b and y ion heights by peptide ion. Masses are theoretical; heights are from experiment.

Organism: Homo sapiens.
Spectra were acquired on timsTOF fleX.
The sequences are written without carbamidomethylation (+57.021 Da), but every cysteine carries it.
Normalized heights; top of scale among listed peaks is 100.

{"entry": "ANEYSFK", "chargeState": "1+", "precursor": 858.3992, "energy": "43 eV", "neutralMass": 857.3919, "peak_list": [[294.181,100,"y2"],[544.277,9,"y4"],[565.225,49,"b5"],[712.294,62,"b6"],[787.362,12,"y6"]]}

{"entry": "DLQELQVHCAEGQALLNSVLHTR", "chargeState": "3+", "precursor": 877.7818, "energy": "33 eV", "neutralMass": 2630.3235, "peak_list": [[276.167,76,"y2"],[526.310,41,"y4"],[599.304,36,"b5"],[662.304,96,"b11++"],[790.362,100,"b14++"],[903.446,95,"b16++"],[903.457,82,"y16++"],[963.489,69,"b8"],[1123.658,48,"y10"],[1194.557,76,"b10"]]}

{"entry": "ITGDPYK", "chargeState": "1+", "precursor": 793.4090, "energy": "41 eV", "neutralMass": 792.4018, "peak_list": [[272.160,6,"b3"],[310.176,48,"y2"],[407.229,100,"y3"],[522.256,35,"y4"],[579.277,38,"y5"],[647.304,42,"b6"],[680.325,44,"y6"]]}

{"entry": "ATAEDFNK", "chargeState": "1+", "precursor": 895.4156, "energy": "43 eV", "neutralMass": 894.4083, "peak_list": [[488.199,100,"b5"],[523.251,37,"y4"],[635.267,79,"b6"],[749.310,51,"b7"],[824.378,99,"y7"]]}

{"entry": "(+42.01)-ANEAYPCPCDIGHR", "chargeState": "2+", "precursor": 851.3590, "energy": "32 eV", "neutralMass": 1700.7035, "peak_list": [[357.140,29,"b3"],[428.178,100,"b4"],[482.283,47,"y4"],[591.241,44,"b5"],[848.324,26,"b7"],[854.394,61,"y7"],[1014.424,21,"y8"],[1111.477,24,"y9"],[1274.541,21,"y10"]]}

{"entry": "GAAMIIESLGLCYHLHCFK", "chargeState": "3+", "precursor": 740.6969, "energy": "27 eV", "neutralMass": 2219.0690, "peak_list": [[331.143,42,"b4"],[444.228,100,"b5"],[454.212,62,"y3"],[557.312,41,"b6"],[639.300,57,"y9++"],[667.810,38,"y10++"],[686.354,19,"b7"],[767.868,54,"y12++"],[773.386,21,"b8"],[832.390,67,"y13++"],[888.932,59,"y14++"],[943.492,28,"b10"],[945.474,56,"y15++"],[1004.477,20,"y7"],[1010.994,42,"y16++"],[1164.508,44,"y8"]]}

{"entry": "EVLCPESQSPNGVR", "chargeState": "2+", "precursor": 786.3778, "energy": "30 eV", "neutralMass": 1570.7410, "peak_list": [[342.202,66,"b3"],[502.233,100,"b4"],[629.337,99,"y6"],[844.427,68,"y8"],[973.470,51,"y9"],[1070.522,48,"y10"],[1230.553,31,"y11"]]}

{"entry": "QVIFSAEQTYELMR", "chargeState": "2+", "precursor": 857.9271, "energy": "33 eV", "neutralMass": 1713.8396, "peak_list": [[306.159,100,"y2"],[341.218,37,"b3"],[419.243,59,"y3"],[488.287,92,"b4"],[548.286,54,"y4"],[575.319,68,"b5"],[646.356,60,"b6"],[711.349,38,"y5"],[775.398,51,"b7"],[812.397,79,"y6"],[903.457,44,"b8"],[940.456,45,"y7"],[1004.505,22,"b9"],[1069.498,43,"y8"],[1140.535,60,"y9"],[1227.567,45,"y10"],[1374.636,44,"y11"],[1487.720,51,"y12"]]}

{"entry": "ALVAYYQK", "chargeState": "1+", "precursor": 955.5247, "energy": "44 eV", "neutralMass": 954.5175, "peak_list": [[355.234,100,"b4"],[438.235,51,"y3"],[518.297,37,"b5"],[601.298,75,"y4"],[672.335,72,"y5"],[681.361,53,"b6"],[771.404,14,"y6"],[809.419,83,"b7"]]}

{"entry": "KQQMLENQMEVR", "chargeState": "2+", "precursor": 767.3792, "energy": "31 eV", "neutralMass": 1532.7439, "peak_list": [[516.260,34,"b4"],[534.270,24,"y4"],[629.344,45,"b5"],[758.387,22,"b6"],[776.372,100,"y6"],[905.415,55,"y7"],[1149.539,34,"y9"],[1260.571,50,"b10"],[1277.598,29,"y10"]]}

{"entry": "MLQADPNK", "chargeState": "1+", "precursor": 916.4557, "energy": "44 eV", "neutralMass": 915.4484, "peak_list": [[358.208,100,"y3"],[444.228,53,"b4"],[473.235,52,"y4"],[544.273,62,"y5"],[559.254,61,"b5"],[656.307,9,"b6"],[672.331,72,"y6"],[770.350,45,"b7"]]}

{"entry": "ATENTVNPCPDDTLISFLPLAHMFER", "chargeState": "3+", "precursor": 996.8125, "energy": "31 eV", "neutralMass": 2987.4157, "peak_list": [[616.294,25,"b6"],[730.337,60,"b7"],[1001.509,86,"y17++"],[1130.050,100,"y19++"],[1187.072,83,"y20++"],[1199.500,37,"b11"],[1641.742,16,"b15"]]}